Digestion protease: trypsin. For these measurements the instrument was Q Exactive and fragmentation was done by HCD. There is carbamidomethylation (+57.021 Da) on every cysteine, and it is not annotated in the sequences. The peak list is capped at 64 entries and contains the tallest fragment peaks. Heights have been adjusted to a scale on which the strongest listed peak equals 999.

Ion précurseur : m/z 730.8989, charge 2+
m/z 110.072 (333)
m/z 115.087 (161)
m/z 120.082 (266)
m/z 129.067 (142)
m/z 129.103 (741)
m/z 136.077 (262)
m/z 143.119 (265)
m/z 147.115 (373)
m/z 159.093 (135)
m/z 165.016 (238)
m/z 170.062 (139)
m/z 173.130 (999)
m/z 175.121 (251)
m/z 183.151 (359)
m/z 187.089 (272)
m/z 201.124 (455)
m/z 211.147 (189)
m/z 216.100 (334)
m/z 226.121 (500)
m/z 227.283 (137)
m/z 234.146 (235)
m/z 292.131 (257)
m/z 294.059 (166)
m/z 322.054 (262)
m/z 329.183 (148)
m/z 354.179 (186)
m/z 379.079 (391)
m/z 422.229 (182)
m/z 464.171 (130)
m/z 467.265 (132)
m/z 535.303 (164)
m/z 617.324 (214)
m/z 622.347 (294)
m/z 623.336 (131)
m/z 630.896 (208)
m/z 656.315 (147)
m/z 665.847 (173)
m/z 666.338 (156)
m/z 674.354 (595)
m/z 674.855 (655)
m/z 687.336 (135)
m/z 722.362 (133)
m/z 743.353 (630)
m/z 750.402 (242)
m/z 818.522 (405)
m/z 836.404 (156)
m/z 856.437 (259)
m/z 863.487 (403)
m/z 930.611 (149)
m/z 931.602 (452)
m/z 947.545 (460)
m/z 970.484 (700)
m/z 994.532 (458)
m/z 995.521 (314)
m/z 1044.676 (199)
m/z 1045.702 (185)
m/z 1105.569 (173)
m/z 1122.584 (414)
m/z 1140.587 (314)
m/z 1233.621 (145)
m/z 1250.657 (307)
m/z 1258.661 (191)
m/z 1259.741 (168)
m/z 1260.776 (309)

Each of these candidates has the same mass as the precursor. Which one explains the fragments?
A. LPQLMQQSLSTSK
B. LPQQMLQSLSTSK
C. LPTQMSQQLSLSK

Answer: B
b and y ion matches: 10 for A, 13 for B and 5 for C.

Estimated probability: 99%
Annotation:
y1 +K	147.12
y2 +S	234.15
y4 +ST	422.23
y5 +L	535.30
y6 +S	622.35
y7 +Q	750.40
y8 +L	863.49
y9 +M	994.53
y10 +Q	1122.58
y11 +Q	1250.66
y12++ +P	674.35
b2 +LP	211.15
b4 +QQ	467.27
y1-H2O	129.10
y10-NH3	1105.57
y11-NH3	1233.62
y11-NH3++	617.32
y12-NH3++	665.85
a2	183.15
LQS internal	329.18
PQQ internal	354.18
y12++ iso1	674.86